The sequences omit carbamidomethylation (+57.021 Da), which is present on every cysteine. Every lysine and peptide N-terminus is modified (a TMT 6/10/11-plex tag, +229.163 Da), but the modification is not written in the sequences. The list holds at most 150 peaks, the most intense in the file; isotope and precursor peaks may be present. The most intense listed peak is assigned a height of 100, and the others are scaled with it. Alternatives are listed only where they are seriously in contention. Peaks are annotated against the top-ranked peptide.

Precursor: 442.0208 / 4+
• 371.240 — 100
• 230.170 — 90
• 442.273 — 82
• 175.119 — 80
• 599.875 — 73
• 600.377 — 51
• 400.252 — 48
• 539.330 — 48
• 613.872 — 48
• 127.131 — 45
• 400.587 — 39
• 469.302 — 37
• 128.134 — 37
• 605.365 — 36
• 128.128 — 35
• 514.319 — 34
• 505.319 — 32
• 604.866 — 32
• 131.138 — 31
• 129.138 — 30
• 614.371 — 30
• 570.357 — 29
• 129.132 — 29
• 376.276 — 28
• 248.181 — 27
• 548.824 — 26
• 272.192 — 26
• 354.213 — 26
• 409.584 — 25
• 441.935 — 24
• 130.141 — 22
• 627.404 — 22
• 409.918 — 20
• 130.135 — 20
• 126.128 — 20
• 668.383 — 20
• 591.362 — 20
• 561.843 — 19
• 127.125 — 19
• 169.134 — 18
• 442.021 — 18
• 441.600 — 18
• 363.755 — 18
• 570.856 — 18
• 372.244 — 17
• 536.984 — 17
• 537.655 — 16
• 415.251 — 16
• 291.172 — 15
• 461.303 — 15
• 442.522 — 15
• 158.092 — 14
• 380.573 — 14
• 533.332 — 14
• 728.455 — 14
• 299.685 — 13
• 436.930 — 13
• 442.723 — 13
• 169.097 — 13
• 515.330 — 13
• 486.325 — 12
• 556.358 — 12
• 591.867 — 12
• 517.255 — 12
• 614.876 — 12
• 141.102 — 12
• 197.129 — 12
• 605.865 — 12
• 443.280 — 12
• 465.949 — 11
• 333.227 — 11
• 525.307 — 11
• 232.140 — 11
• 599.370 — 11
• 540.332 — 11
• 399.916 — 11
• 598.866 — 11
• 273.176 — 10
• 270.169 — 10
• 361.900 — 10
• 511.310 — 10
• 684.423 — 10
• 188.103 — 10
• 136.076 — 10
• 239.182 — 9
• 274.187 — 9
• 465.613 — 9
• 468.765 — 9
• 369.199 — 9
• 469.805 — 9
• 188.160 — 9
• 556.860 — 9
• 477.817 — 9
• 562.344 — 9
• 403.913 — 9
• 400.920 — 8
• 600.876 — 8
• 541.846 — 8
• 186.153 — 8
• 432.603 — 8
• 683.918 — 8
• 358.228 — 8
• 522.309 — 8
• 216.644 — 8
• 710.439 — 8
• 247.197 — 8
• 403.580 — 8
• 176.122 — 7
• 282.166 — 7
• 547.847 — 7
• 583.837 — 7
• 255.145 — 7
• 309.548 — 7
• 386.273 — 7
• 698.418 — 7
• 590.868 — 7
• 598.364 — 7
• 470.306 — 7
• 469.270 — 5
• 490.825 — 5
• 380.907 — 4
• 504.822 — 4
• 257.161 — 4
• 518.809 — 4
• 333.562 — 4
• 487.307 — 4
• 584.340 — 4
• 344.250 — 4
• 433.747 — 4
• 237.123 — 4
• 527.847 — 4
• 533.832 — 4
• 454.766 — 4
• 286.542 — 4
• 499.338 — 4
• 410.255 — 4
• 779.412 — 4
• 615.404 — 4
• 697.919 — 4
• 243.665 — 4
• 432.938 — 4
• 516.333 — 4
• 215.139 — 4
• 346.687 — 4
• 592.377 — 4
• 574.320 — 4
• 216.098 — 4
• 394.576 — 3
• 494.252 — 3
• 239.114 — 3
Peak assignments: 175.119 y1, 274.187 y2, 371.240 y3, 539.330 y5, 270.169 y5++, 386.273 b1, 477.817 b4++, 541.846 b6++, 570.357 b7++, 380.573 b7+++, 613.872 b8++, 409.584 b8+++, 697.919 b10++, 465.613 b10+++, 158.092 y1-NH3, 257.161 y2-NH3, 354.213 y3-NH3, 522.309 y5-NH3, 363.755 b2-NH3++, 469.302 b4-NH3++, 504.822 b5-NH3++, 533.332 b6-NH3++, 561.843 b7-NH3++, 604.866 b8-H2O++, 605.365 b8-NH3++, 442.021 prec++++, 230.170 cleaved tag, 126.128 reporter, 127.125 reporter, 127.131 reporter, 128.128 reporter, 128.134 reporter, 129.132 reporter, 129.138 reporter, 130.135 reporter, 130.141 reporter, 131.138 reporter, 176.122 y1 isotope, 372.244 y3 isotope, 380.907 b7+++ isotope, 409.918 b8+++ isotope, 410.255 b8+++ 2nd isotope, 465.949 b10+++ isotope, 469.805 b4-NH3++ isotope, 470.306 b4-NH3++ 2nd isotope, 533.832 b6-NH3++ isotope, 540.332 y5 isotope, 562.344 b7-NH3++ isotope, 570.856 b7++ isotope, 605.865 b8-NH3++ isotope, 614.371 b8++ isotope, 614.876 b8++ 2nd isotope
Proposed peptides:
1) RKPNAGGSPAPVR	almost certain, 99%
Molecular formula: C71[13C]8H135N23[15N]2O20
Calculated mass: 1764.0524 Da
Mass error: +0.9 ppm
Intensity explained: 48%
Source protein: MAP7 domain-containing protein 1 (MAP7D1, Q3KQU3)
Position in protein: 392-404
Taxon: Homo sapiens
Observed mass: 1764.054 Da
Order not fixed by the main ion series: K2-N4, A5-G6, P9-A10

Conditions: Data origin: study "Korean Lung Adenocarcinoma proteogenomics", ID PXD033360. Sample origin: Homo sapiens. Experimental condition: material: lung tissue; clinical group: never-smoker lung adenocarcinoma without EGFR or ALK alteration; extract: tryptic peptides, high-pH reversed-phase fraction, global proteome; fraction: 9. For digestion, trypsin was used. Acquired on Q Exactive with HCD.